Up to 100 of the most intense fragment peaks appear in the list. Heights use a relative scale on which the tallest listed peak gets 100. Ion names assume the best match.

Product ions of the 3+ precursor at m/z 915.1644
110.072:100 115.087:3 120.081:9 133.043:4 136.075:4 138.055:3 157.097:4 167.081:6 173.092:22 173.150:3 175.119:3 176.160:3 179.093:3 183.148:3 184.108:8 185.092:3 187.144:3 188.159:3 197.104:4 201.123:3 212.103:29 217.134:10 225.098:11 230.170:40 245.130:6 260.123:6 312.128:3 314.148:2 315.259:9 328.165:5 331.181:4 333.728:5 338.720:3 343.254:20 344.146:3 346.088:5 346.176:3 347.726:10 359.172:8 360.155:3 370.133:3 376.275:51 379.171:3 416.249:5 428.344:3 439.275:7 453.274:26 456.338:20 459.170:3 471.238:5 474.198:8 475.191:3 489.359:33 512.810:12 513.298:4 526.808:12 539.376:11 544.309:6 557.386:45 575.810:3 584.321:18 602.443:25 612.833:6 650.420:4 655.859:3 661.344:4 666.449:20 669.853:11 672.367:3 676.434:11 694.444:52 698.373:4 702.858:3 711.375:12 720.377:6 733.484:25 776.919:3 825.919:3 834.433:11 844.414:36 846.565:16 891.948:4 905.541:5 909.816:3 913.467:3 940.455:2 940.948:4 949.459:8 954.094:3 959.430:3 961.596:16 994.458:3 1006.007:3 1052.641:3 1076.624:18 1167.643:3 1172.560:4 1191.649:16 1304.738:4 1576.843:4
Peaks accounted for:
* 376.275 = y1 +K[TMT6plex]
* 489.359 = y2 +I
* 602.443 = y3 +L
* 733.484 = y4 +M
* 846.565 = y5 +I
* 961.596 = y6 +D
* 1076.624 = y7 +N[Deamidated]
* 1191.649 = y8 +D
* 1304.738 = y9 +L
* 1576.843 = y12 +GNT
* 343.254 = b1 +[TMT6plex]-I
* 456.338 = b2 +I
* 557.386 = b3 +T
* 694.444 = b4 +H
* 347.726 = b4++
* 905.541 = b6 +PN
* 453.274 = b6++
* 526.808 = b7++ +F
* 1167.643 = b8 +N[Deamidated]
* 584.321 = b8++
* 612.833 = b9++ +G
* 669.853 = b10++ +N
* 720.377 = b11++ +T
* 776.919 = b12++ +L
* 834.433 = b13++ +D
* 891.948 = b14++ +N[Deamidated]
* 949.459 = b15++ +D
* 1006.007 = b16++ +I
* 539.376 = b3-H2O
* 676.434 = b4-H2O
* 338.720 = b4-H2O++
* 575.810 = b8-NH3++
* 661.344 = b10-NH3++
* 711.375 = b11-H2O++
* 825.919 = b13-NH3++
* 940.455 = b15-H2O++
* 940.948 = b15-NH3++
* 315.259 = a1
* 428.344 = a2
* 666.449 = a4
* 184.108 = internal PN-CO
* 212.103 = internal PN
* 245.130 = internal IM
* 344.146 = internal LDN[Deamidated]
* 346.088 = internal DN[Deamidated]D
* 359.172 = internal PNF
* 360.155 = internal DIM
* 459.170 = internal LDN[Deamidated]D
* 474.198 = internal PNFN[Deamidated]
* 110.072 = immonium H
* 120.081 = immonium F
* 230.170 = cleaved tag
Suggested sequence: [TMT6plex]-IITHPNFN[Deamidated]GNTLDN[Deamidated]DIMLIK[TMT6plex] (very strong, 99%)
Modifications: a TMT 6/10/11-plex tag on the N-terminus, deamidation on N8, deamidation on N14 and a TMT 6/10/11-plex tag on K20; Molecular formula: C117[13C]8H201N27[15N]2O37S; Bonds covered: 18 of 19; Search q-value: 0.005; Protein: Trypsin (P00761); Location: 78-97; Taxon: Sus scrofa; Order taken from the database: P5-N6

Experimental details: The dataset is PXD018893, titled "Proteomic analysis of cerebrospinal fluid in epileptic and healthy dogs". Origin (species): Canis lupus familiaris. Conditions of this sample: material: cerebrospinal fluid. Digest: trypsin. These spectra were measured on Q Exactive Plus.